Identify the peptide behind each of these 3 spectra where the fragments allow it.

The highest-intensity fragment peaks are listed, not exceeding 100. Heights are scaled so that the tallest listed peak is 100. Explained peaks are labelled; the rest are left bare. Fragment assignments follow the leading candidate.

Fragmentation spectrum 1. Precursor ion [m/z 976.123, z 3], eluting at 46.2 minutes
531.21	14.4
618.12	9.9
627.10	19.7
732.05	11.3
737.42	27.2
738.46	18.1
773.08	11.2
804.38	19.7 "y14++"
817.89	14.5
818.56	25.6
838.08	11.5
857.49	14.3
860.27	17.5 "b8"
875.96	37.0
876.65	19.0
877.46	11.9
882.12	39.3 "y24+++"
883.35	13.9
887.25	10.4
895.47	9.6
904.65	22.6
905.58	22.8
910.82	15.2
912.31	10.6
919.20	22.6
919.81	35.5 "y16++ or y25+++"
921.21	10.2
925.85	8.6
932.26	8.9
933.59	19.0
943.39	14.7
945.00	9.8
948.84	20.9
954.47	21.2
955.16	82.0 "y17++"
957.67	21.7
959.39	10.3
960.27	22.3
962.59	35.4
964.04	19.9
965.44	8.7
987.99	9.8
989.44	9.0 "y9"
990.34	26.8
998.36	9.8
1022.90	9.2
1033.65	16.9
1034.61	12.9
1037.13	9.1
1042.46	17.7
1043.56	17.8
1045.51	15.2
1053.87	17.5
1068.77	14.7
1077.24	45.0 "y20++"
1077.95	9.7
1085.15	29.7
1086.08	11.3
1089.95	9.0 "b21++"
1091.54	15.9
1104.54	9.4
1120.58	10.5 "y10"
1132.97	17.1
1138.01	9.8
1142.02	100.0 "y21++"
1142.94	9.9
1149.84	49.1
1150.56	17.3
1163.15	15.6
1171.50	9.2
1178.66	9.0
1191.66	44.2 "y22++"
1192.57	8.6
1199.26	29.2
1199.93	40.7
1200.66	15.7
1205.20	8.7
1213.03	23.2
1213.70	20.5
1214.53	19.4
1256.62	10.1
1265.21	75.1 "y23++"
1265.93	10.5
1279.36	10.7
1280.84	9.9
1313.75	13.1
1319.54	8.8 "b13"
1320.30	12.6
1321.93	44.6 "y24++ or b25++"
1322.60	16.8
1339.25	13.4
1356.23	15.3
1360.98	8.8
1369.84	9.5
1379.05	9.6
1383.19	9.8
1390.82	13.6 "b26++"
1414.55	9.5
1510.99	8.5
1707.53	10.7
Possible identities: {"VAINM(+15.99)VESSAAMVNEEDMLGALM(+15.99)FGHK": "more likely than not", "VAINM(+15.99)VESSAAMVNEEDM(+15.99)LGALMFGHK": "less likely"}

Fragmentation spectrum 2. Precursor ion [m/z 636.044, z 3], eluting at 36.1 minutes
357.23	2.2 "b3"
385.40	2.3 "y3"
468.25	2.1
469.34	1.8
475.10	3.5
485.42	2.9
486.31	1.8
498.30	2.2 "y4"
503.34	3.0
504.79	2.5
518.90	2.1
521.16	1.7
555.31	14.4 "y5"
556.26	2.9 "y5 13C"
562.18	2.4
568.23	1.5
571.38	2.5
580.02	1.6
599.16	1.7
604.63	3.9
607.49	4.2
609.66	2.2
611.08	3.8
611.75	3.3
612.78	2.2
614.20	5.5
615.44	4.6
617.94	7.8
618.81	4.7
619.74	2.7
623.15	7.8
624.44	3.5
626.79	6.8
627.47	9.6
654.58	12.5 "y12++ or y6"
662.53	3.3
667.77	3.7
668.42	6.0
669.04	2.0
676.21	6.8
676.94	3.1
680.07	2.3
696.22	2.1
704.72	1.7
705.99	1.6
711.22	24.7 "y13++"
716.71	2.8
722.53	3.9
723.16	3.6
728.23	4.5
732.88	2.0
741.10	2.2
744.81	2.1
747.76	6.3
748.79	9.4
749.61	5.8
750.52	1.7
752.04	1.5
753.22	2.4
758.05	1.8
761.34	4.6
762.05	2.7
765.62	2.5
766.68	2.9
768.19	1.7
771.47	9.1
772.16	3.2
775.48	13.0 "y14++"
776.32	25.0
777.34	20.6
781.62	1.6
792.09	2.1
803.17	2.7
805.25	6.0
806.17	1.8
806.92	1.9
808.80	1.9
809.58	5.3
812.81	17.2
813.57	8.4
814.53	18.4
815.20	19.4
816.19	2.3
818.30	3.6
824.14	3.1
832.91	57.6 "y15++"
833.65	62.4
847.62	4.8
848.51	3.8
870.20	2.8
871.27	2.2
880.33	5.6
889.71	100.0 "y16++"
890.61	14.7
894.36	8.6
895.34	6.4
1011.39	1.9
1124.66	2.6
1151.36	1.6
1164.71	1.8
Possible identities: {"KIDEIRPLASEVGLLPR": "almost certain"}
Order not shown by the fragments: I5-V12, L15-R17

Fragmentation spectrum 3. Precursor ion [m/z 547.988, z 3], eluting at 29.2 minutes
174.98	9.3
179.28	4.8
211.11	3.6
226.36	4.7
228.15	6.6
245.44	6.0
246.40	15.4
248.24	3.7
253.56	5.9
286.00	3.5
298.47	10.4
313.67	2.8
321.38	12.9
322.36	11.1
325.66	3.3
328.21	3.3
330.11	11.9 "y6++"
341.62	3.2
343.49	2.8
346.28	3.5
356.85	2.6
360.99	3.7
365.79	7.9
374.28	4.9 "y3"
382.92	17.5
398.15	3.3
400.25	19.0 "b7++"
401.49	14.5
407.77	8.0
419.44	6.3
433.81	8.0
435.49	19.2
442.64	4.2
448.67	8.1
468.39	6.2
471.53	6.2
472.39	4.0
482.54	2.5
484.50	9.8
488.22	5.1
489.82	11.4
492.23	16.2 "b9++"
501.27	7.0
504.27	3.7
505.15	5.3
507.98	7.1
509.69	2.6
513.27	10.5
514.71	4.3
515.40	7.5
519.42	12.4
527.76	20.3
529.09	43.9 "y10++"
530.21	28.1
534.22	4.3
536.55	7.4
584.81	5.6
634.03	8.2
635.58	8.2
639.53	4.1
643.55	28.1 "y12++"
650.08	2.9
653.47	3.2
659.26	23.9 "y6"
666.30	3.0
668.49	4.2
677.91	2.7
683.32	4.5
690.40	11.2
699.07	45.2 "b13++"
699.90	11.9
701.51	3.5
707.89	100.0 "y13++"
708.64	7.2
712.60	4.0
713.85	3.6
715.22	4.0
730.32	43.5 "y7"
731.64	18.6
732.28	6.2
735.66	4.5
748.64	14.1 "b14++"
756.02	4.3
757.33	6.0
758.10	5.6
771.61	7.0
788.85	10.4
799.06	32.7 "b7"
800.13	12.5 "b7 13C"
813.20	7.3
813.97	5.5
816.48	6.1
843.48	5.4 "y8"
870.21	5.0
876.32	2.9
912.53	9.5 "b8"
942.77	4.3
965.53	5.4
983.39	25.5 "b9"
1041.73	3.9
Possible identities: {"VKEVEDVLAIGDKVK": "almost certain"}
Order not shown by the fragments: V1-K2, V4-E5, D6-V7, I10-D12

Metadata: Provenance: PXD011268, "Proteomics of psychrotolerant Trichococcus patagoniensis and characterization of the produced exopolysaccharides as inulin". Sample: Trichococcus patagoniensis. Sample conditions: strain: DSM 18806T; material: cells; treatment: growth at 0 °C; extract: French press lysate, in-gel tryptic digest; fraction: gel slice b. Enzyme: trypsin. MS instrument: LTQ Orbitrap | fragmentation: CID. Low-resolution MS/MS; allow 0.5 m/z on fragment masses.